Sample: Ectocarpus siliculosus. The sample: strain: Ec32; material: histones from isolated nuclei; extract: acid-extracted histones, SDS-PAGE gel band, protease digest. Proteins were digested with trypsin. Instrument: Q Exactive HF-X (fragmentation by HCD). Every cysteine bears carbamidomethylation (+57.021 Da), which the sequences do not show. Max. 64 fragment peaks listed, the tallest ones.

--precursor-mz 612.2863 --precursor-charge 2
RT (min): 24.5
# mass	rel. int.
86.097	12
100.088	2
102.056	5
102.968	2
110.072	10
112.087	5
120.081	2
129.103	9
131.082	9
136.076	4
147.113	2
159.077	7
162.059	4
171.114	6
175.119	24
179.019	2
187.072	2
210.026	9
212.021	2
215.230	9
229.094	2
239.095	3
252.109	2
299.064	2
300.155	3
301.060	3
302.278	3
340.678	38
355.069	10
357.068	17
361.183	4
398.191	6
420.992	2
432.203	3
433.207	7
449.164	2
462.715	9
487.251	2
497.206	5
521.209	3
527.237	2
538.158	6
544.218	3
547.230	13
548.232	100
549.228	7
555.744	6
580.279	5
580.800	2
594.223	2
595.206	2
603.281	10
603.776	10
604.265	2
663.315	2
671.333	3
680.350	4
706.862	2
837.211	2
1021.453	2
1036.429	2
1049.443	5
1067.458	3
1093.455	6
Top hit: LGEEDYRGER
Reliability: 99%
Mods: none; Elemental formula: C50H78N16O20; Theoretical neutral mass: 1222.5578 Da; Precursor mass error: +0.2 ppm; Matched intensity: 40%; Protein match: Methionine synthase (MTR, D7FUT1); Position in protein: 55-64; Species: Ectocarpus siliculosus; Measured neutral mass: 1222.558 Da; Order not fixed by the main ion series: Y6-R7, G8-E9
Matched peaks: 175.119 y_1+, 361.183 y_3+, 680.350 y_5+, 340.678 y_5++, 398.191 y_6++, 462.715 y_7++, 527.237 y_8++, 555.744 y_9++, 171.114 b_2+, 300.155 b_3+, 544.218 b_5+, 432.203 b_7++, 1049.443 b_9+, 663.315 y_5-NH3+, 1036.429 y_8-NH3+, 1093.455 y_9-NH3+, 547.230 y_9-NH3++, 1021.453 a_9+, 603.281 prec-H2O++, 603.776 prec-NH3++, 86.097 immonium L/I, 102.056 immonium E, 112.087 immonium R-NH3, 136.076 immonium Y